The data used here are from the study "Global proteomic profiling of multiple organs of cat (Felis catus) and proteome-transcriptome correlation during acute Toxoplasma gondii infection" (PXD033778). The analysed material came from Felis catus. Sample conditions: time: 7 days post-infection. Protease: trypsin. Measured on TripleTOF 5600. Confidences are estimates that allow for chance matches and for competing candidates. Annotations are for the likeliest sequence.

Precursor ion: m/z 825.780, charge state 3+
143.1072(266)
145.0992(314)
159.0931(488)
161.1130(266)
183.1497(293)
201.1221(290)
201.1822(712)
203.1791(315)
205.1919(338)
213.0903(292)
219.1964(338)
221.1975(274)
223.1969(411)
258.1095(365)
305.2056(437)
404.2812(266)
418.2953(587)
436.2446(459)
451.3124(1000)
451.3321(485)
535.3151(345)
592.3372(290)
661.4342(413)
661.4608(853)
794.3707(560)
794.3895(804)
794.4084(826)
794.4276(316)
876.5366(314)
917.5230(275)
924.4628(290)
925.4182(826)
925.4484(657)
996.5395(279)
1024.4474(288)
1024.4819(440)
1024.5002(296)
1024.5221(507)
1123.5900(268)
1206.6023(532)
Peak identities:
y1 +K(+304.21)	451.31
y3 +PL	661.46
y5 +TN	876.54
b1 +(+304.21)-M	436.24
b2 +V	535.32
b3 +G	592.34
b5 +SD	794.41
b6 +M	925.45
b7 +V	1024.50
b8 +V	1123.59
b9-H2O	1206.60
Best candidate: (+304.21)-MVGSDMVVTVEFTNPLK(+304.21)
ID confidence: high, 99%
Modifications: an iTRAQ 8-plex tag on the N-terminus and an iTRAQ 8-plex tag on K17
Chemical formula: C96[13C]14H183N25[15N]2O32S2
Calculated mass: 2474.3374 Da
Matched intensity: 33%
From protein: Transglutaminase-like domain-containing protein (F13A1, A0ABI7ZQ87)
Position in protein: 642-658
Species: Felis catus
Measured neutral mass: 2474.318 Da
Order not shown by the fragments: S4-D5, T9-F12, T13-N14, P15-L16